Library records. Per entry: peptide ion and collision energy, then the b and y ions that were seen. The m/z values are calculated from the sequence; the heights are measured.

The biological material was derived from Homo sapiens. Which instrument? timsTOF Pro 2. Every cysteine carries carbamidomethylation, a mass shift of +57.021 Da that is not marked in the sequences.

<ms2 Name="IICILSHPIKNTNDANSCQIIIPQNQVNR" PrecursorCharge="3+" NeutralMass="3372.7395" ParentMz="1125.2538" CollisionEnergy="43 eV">
<mass_to_charge>289.162 388.230 613.374 855.443 968.527 1081.611 1164.080 1194.695 1203.617 1260.159 1269.148 1322.754 1337.677 1372.715 1429.736 1493.766 1504.830</mass_to_charge>
<I>407 889 907 815 444 741 481 833 444 204 1000 185 389 407 519 907 204</I>
<assignment>"y2" "y3" "b5" "y7" "y8" "y9" "y20(2+)" "y10" "b21(2+)" "b22(2+)" "y22(2+)" "y11" "y23(2+)" "b24(2+)" "b25(2+)" "b26(2+)" "b13"</assignment>
</ms2>

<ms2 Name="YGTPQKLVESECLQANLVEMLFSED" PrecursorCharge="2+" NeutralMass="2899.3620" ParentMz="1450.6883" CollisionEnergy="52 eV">
<mass_to_charge>610.272 741.312 870.355 887.499 969.423 1016.541 1196.550 1232.616 1395.646 1505.730 1633.789</mass_to_charge>
<I>382 1000 971 676 206 427 427 147 485 1000 618</I>
<assignment>"y5" "y6" "y7" "b8" "y8" "b9" "y10" "b11" "y12" "b13" "b14"</assignment>
</ms2>

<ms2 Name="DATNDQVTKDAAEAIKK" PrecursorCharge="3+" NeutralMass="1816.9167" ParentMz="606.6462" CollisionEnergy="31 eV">
<mass_to_charge>275.208 288.119 388.292 402.162 459.329 487.233 487.287 517.189 537.811 580.265 587.346 588.372 645.247 651.375 659.409 708.888 730.446 744.316 765.910 772.365 816.434 845.364 845.473 973.458 973.568 1074.615 1088.485 1173.684</mass_to_charge>
<I>510 310 352 297 414 669 276 193 365 407 372 69 359 172 586 317 717 152 1000 297 565 221 145 283 193 145 407 565</I>
<assignment>"y2" "b3" "y3" "b4" "y4" "b9(2+)" "y9(2+)" "b5" "y10(2+)" "b11(2+)" "y11(2+)" "y5" "b6" "y12(2+)" "y6" "y13(2+)" "y7" "b7" "y14(2+)" "b15(2+)" "y15(2+)" "b8" "y8" "b9" "y9" "y10" "b10" "y11"</assignment>
</ms2>

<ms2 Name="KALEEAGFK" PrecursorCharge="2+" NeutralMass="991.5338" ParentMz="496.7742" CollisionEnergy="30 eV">
<mass_to_charge>351.203 422.240 551.282 571.309 680.325 699.367 793.409 846.436 864.446</mass_to_charge>
<I>387 749 774 232 252 239 368 316 1000</I>
<assignment>"y3" "y4" "y5" "b5" "y6" "b7" "y7" "b8" "y8"</assignment>
</ms2>

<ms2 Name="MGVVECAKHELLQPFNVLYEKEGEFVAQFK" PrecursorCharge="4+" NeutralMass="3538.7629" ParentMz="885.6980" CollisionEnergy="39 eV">
<mass_to_charge>288.138 294.181 387.206 493.277 506.739 516.249 571.260 591.811 592.345 627.802 656.333 684.344 737.864 739.414 748.373 794.406 796.900 870.434 900.962 925.478 974.496 976.990 1023.023 1033.532 1054.520 1087.052 1141.513 1143.594 1179.585 1182.615 1200.136 1254.597 1264.657 1311.658 1432.753 1474.720 1474.721 1495.740 1587.805 1623.802</mass_to_charge>
<I>750 432 318 682 352 545 864 841 500 920 784 375 398 114 1000 830 261 989 909 432 523 807 682 580 125 477 125 284 273 261 364 511 625 670 386 625 136 557 602 284</I>
<assignment>"b3" "y2" "b4" "y4" "b9(2+)" "b5" "b10(2+)" "y10(2+)" "y5" "b11(2+)" "y11(2+)" "b12(2+)" "y12(2+)" "y6" "b13(2+)" "y13(2+)" "b14(2+)" "b15(2+)" "y15(2+)" "y8" "y16(2+)" "b17(2+)" "y17(2+)" "b18(2+)" "y9" "y18(2+)" "b10" "y19(2+)" "b20(2+)" "y10" "y20(2+)" "b11" "y21(2+)" "y11" "y24(2+)" "b25(2+)" "y12" "b13" "y13" "b28(2+)"</assignment>
</ms2>

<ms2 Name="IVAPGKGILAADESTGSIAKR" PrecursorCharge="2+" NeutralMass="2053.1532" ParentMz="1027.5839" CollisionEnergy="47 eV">
<mass_to_charge>381.250 819.468 920.593 991.630 1063.538 1134.575 1205.612 1488.802</mass_to_charge>
<I>1000 984 338 908 461 154 431 754</I>
<assignment>"b4" "y8" "b10" "b11" "y10" "y11" "y12" "y15"</assignment>
</ms2>

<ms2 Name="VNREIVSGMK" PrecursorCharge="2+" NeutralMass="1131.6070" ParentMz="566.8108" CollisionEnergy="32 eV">
<mass_to_charge>214.119 278.153 335.175 370.220 422.207 499.262 521.275 612.346 634.359 711.415 763.402 798.447 855.468 919.503 986.509 1033.546</mass_to_charge>
<I>227 185 294 344 496 118 336 771 168 723 199 207 1000 36 314 70</I>
<assignment>"b2" "y2" "y3" "b3" "y4" "b4" "y5" "b5" "y6" "b6" "y7" "b7" "b8" "y8" "b9" "y9"</assignment>
</ms2>

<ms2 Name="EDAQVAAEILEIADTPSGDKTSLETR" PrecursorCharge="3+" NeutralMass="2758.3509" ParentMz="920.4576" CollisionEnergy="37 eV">
<mass_to_charge>245.077 276.167 316.114 417.738 444.173 475.251 543.241 595.804 614.278 646.328 685.315 703.842 706.373 739.360 795.902 814.358 860.423 916.965 927.442 973.508 1006.516 1038.029 1040.526 1073.547 1109.066 1158.600 1169.568 1190.601 1222.629 1258.148 1282.652 1291.649 1315.661 1353.690 1406.676 1477.713</mass_to_charge>
<I>314 213 391 213 686 227 493 333 246 116 275 179 159 256 304 536 188 198 97 193 227 280 382 362 1000 396 261 188 275 348 145 53 58 116 164 68</I>
<assignment>"b2" "y2" "b3" "y7(2+)" "b4" "y8(2+)" "b5" "y11(2+)" "b6" "y12(2+)" "b7" "y13(2+)" "y6" "y14(2+)" "y15(2+)" "b8" "y16(2+)" "y17(2+)" "b9" "y18(2+)" "y9" "y19(2+)" "b10" "y20(2+)" "y21(2+)" "y22(2+)" "b11" "y11" "y23(2+)" "y24(2+)" "b12" "y12" "y25(2+)" "b13" "y13" "y14"</assignment>
</ms2>

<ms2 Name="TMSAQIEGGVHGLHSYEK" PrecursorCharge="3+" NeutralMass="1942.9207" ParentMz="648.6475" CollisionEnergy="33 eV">
<mass_to_charge>320.127 391.165 439.219 485.741 526.251 535.275 556.264 592.296 656.818 663.310 713.360 753.362 761.350 776.394 777.389 812.908 833.415 856.424 970.474 1126.564 1183.585 1312.628 1425.712</mass_to_charge>
<I>522 767 322 111 656 833 300 578 778 322 1000 556 133 422 544 556 611 878 456 311 578 233 233</I>
<assignment>"b3" "b4" "y3" "y8(2+)" "y4" "y9(2+)" "b11(2+)" "y11(2+)" "y12(2+)" "y5" "y13(2+)" "b15(2+)" "b7" "y6" "y14(2+)" "y15(2+)" "y7" "y16(2+)" "y8" "y10" "y11" "y12" "y13"</assignment>
</ms2>

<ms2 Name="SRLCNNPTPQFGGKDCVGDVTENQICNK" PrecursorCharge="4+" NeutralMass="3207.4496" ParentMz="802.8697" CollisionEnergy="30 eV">
<mass_to_charge>373.174 388.690 421.186 421.701 472.224 503.735 520.751 534.270 553.269 584.780 631.298 639.293 658.314 662.329 745.341 776.372 905.415 916.912 943.441 947.425 994.957 1006.462 1020.959 1052.470 1084.989 1102.005 1105.531 1133.515 1152.528 1168.553 1184.039 1217.050</mass_to_charge>
<I>431 332 107 352 1000 142 411 103 43 174 154 209 154 47 447 87 43 253 178 154 209 194 269 43 182 182 91 83 111 209 43 545</I>
<assignment>"b6(2+)" "y6(2+)" "y3" "b7(2+)" "b8(2+)" "y8(2+)" "b9(2+)" "y4" "y9(2+)" "b10(2+)" "b5" "y11(2+)" "b11(2+)" "y5" "b6" "y6" "y7" "b16(2+)" "b8" "y17(2+)" "b18(2+)" "y8" "y18(2+)" "b19(2+)" "y19(2+)" "b20(2+)" "y9" "y20(2+)" "b21(2+)" "b10" "y21(2+)" "b22(2+)"</assignment>
</ms2>

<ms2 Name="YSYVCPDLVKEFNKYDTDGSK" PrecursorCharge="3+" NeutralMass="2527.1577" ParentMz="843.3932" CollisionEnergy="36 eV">
<mass_to_charge>251.103 291.166 414.166 507.241 513.234 514.238 587.772 622.268 673.265 716.341 765.875 785.331 808.377 822.417 928.457 1008.473 1011.469 1027.469 1058.007 1119.507 1139.538 1174.537 1183.054 1431.675 1530.743</mass_to_charge>
<I>516 484 684 989 674 495 442 284 474 547 547 221 505 105 484 610 779 526 1000 790 663 126 716 116 105</I>
<assignment>"b2" "y3" "b3" "y5" "b4" "y9(2+)" "y10(2+)" "y6" "b5" "y12(2+)" "y13(2+)" "y7" "b13(2+)" "y14(2+)" "y16(2+)" "y17(2+)" "b16(2+)" "y9" "y18(2+)" "b18(2+)" "y19(2+)" "y10" "y20(2+)" "y12" "y13"</assignment>
</ms2>

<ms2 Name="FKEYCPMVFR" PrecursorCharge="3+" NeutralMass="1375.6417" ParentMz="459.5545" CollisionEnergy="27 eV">
<mass_to_charge>322.187 325.178 421.256 552.296 649.349</mass_to_charge>
<I>266 1000 304 139 329</I>
<assignment>"y2" "y5(2+)" "y3" "y4" "y5"</assignment>
</ms2>

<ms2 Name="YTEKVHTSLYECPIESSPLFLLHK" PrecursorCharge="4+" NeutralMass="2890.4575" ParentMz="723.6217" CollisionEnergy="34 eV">
<mass_to_charge>265.118 284.172 397.256 430.219 434.276 473.735 477.792 510.340 521.308 522.256 530.277 611.809 621.324 657.408 676.330 690.898 756.345 758.383 770.492 770.913 804.872 835.435 859.431 861.414 867.545 925.935 954.577 1017.024 1041.609 1059.547 1170.652 1283.736 1351.653 1380.789 1511.683</mass_to_charge>
<I>310 286 131 595 774 988 250 345 250 155 929 810 274 667 1000 155 143 274 714 143 131 286 845 500 619 357 298 119 440 333 440 250 322 286 119</I>
<assignment>"b2" "y2" "y3" "b7(2+)" "y7(2+)" "b8(2+)" "y8(2+)" "y4" "y9(2+)" "b4" "b9(2+)" "b10(2+)" "b5" "y5" "b11(2+)" "y12(2+)" "b12(2+)" "b6" "y6" "y13(2+)" "b13(2+)" "y14(2+)" "b7" "b14(2+)" "y7" "b15(2+)" "y8" "y17(2+)" "y9" "b9" "y10" "y11" "b11" "y12" "b12"</assignment>
</ms2>